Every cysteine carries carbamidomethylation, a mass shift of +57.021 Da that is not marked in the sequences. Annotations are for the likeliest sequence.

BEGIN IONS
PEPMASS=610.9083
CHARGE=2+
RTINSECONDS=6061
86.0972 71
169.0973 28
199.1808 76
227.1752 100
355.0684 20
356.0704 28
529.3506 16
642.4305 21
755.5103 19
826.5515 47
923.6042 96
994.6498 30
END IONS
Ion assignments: 227.1752 [b2]; 923.6042 [y8]; 199.1808 [a2]; 86.0972 [L/I immonium]; 826.5515 [y7]; 994.6498 [y9]; 169.0973 [internal AP]; 642.4305 [y5]; 755.5103 [y6]; 529.3506 [y4]
Sequences that fit:
- LLAPALLLLQR 0.99
Theoretical neutral mass: 1219.8016 Da
Cleavages seen: 6 of 10

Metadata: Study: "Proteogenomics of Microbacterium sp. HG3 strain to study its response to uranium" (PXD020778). The sample material stems from Microbacterium sp. The sample: strain: HG3. Protease used: trypsin. The instrument was Q Exactive HF.